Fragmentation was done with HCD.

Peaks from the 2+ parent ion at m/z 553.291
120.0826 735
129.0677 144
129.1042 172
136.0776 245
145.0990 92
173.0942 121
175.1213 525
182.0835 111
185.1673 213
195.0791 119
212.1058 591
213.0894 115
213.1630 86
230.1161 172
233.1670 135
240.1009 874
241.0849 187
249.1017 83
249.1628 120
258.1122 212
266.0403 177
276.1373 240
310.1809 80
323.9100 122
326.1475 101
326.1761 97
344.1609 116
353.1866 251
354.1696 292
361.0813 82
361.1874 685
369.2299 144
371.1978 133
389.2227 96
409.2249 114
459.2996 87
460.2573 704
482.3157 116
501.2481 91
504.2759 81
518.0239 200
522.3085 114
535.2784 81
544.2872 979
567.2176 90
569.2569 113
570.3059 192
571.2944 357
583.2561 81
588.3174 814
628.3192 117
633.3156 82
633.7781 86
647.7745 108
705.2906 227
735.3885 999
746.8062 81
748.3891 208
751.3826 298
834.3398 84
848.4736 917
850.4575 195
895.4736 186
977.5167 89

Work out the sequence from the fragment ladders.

The uncharged mass of the precursor at m/z 553.291 (2+) is 1104.567 Da.

The y series goes from the C-terminus, and its starting value is water plus a proton (19.018):
y1 175.1213: +156.1035 = R
y ion 361.1874: +186.0661 = a mass that would fit W, or A + D, or E + G
y ion 460.2573: +99.0699 = V
y ion 588.3174: +128.0601 = Q
y ion 735.3885: +147.0711 = F
y ion 848.4736: +113.0851 = L/I
y ion 977.5167: +129.0431 = E
Final y -> MH+: 128.06 = Q

b ions in order from the N-terminus, measured from a proton (1.007):
b2 258.1122: +257.1049 = a mass that would fit A + W, or E + Q
b3 371.1978: +113.0856 = L/I

These singly charged ions give only part of the sequence: QELFQV[gap 186.0661]R. Read L as L or I.

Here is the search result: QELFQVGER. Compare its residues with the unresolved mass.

Gap 186.0661 -> GE (186.064)
The peptide's calculated mass is 1104.556 Da.

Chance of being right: 99%
Peaks accounted for: y6 = 735.3885, parent-18^2 = 544.2872, y7 = 848.4736, b2-18 = 240.1009, y5 = 588.3174, immonium F = 120.0826, y4 = 460.2573, y3 = 361.1874, y1 = 175.1213, y5-17 = 571.2944, b3-17 = 354.1696, b3-18 = 353.1866, int(FQ) = 276.1373, b2 = 258.1122, y5-18 = 570.3059, b2-17 = 241.0849, a2 = 230.1161, b3 = 371.1978, b5-18 = 628.3192, y3-17 = 344.1609, int(LFQ) = 389.2227, y8 = 977.5167